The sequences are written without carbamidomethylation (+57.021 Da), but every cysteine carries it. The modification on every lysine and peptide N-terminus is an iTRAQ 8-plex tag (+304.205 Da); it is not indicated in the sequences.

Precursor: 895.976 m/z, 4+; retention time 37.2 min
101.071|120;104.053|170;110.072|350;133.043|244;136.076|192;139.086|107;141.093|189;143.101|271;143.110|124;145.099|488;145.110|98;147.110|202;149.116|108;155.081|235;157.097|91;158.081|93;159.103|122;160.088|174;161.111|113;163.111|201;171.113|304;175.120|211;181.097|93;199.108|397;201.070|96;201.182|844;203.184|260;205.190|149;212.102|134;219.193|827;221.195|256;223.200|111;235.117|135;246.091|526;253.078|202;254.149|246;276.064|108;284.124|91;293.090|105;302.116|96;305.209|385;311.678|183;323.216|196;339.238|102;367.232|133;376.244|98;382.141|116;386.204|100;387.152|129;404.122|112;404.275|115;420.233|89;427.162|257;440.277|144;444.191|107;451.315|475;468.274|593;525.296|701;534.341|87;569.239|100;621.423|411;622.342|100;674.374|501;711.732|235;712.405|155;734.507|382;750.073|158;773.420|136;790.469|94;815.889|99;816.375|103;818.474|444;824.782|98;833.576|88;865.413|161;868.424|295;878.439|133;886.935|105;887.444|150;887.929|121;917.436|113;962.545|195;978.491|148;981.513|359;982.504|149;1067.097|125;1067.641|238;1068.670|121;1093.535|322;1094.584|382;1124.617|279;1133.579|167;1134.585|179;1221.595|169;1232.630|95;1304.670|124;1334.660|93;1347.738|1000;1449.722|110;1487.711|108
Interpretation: YGPPVCDQLNGQCQCKPHVIGLK - secure, 99%
Molecular formula: C135[13C]21H254N43[15N]3O43S3
Share of listed intensity explained: 27%
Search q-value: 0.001
Protein: Laminin subunit gamma-1 (C7M84_012048, A0A3R7NXU5)
Protein positions: 593-615
Species: Penaeus vannamei
Residues whose order the peaks leave open: P4-V5, G11-K16, P17-H18, G21-L22
Identified fragments:
101.071	immonium Q
110.072	immonium H
133.043	immonium C(cam)
136.076	immonium Y
404.122	internal-CDQ
440.277	a1
451.315	y1
468.274	b1
525.296	b2
534.341	y7^2
569.239	internal-PPVCD
621.423	y3
622.342	b3
711.732	y13^3
734.507	y4
818.474	b5
833.576	y5
978.491	b6
1067.097	y13^2
1093.535	b7
1221.595	b8
1334.660	b9
1487.711	b11-H2O

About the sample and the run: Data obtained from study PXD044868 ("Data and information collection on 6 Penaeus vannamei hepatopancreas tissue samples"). Sample organism: Penaeus vannamei. Sample details: material: hepatopancreas; treatment: white spot syndrome virus infection; time: 12 h post infection. Proteins were cut into peptides with trypsin. Note that the instrument was Q Exactive HF.